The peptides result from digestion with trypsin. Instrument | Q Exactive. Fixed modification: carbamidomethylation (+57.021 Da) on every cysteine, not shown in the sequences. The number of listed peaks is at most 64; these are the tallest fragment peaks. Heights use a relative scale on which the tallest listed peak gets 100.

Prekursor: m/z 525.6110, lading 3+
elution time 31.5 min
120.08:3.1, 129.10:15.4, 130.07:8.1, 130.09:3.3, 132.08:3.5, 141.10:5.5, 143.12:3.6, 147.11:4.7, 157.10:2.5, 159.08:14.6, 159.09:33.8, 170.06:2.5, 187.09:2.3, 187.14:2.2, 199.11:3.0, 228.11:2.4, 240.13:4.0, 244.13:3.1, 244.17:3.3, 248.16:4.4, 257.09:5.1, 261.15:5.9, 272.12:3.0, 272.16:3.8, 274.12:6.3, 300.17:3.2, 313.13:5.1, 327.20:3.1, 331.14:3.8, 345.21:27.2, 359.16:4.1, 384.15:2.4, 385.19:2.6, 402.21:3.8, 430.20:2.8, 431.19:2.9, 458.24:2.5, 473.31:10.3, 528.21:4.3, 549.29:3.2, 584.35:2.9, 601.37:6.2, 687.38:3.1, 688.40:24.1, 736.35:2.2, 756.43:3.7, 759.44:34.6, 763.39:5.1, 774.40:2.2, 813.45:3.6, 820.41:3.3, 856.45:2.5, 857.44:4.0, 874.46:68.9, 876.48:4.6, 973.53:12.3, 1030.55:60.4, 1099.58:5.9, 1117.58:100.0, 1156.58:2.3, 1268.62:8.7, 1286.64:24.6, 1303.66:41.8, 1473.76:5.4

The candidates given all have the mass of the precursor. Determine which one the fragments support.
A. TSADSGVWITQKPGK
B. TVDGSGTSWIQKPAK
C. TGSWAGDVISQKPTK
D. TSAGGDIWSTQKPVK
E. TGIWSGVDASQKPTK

Option: E; peptide: TGIWSGVDASQKPTK. Matched b and y ion counts: 2 for A, 2 for B, 8 for C, 3 for D and 16 for E.

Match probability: 0.99
Peak identities:
1117.58 y(11)
874.46 y(8)
1030.55 y(10)
1303.66 y(12)
759.44 y(7)
159.09 imm W
345.21 y(3)
1286.64 y(12)-17
688.40 y(6)
129.10 y(1)-18
159.08 b(2)
973.53 y(9)
473.31 y(4)
274.12 internal WS
601.37 y(5)
1099.58 y(11)-18
1473.76 y(14)
313.13 internal WSG-18
147.11 y(1)
248.16 y(2)
359.16 internal SGVD
857.44 y(8)-17
331.14 internal WSG
272.16 b(3)
244.17 a(3)
130.09 y(1)-17
300.17 internal IW
327.20 y(3)-18
244.13 internal SGV
199.11 internal PT
272.12 internal GVD
458.24 b(4)
157.10 internal GV
856.45 y(8)-18